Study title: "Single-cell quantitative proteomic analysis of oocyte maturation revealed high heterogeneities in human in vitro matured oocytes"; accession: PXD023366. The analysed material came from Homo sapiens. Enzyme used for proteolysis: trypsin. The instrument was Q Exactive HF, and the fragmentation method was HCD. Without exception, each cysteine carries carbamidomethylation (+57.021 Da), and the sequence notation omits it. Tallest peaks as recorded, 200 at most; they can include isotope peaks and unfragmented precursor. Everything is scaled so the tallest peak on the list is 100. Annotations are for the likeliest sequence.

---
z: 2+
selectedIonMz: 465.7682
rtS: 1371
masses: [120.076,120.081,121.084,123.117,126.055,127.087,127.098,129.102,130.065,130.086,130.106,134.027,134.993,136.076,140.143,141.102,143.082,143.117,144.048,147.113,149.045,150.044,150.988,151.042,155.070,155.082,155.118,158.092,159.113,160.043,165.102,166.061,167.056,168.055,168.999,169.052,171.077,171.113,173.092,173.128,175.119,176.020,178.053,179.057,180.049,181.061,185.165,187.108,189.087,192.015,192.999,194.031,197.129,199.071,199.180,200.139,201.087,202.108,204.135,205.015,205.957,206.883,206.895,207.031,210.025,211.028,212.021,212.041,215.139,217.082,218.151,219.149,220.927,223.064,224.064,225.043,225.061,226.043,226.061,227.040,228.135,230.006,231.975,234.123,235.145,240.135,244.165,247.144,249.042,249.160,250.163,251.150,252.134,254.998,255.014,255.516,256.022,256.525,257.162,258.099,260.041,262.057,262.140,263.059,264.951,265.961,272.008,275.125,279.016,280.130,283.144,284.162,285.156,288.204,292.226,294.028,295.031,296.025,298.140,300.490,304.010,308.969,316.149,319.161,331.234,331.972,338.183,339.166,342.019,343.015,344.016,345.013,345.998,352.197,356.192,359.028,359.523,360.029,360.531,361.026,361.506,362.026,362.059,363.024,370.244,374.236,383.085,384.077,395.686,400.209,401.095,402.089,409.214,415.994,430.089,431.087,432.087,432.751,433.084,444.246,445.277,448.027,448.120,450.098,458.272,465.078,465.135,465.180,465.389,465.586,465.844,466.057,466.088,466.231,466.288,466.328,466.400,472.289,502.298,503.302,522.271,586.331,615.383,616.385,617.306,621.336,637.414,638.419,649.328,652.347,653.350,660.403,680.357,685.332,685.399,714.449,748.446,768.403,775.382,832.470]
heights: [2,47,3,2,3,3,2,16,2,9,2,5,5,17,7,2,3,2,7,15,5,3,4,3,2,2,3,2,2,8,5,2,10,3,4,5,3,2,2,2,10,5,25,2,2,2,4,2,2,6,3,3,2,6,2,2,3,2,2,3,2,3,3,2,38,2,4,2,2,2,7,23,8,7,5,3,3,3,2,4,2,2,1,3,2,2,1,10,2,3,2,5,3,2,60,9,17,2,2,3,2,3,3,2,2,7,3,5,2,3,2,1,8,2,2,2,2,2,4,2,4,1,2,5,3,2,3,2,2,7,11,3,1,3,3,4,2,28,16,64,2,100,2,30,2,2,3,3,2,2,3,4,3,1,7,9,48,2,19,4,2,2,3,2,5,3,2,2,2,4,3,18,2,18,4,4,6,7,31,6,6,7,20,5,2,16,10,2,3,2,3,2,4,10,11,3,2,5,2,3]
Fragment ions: 147.113 (y1), 218.151 (y2), 331.234 (y3), 445.277 (y4), 502.298 (y5), 615.383 (y6), 714.449 (y7), 217.082 (b2), 316.149 (b3), 129.102 (y1-H2O), 130.086 (y1-NH3), 200.139 (y2-H2O), 199.071 (b2-H2O), 298.140 (b3-H2O), 189.087 (a2), 130.106 (y1-H2O iso1), 503.302 (y5 iso1), 616.385 (y6 iso1)
Candidates:
- ESVLGNLAK - fairly confident
Mods: none; Precursor error: +3.9 ppm; Explained intensity: 11%; Bond coverage: 7 of 8; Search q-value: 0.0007; Protein: Alanine aminotransferase 2 (GPT2, Q8TD30); Residues: 407-415; Protein's organism: Homo sapiens; Observed mass: 929.522 Da; Order not fixed by the main ion series: E1-S2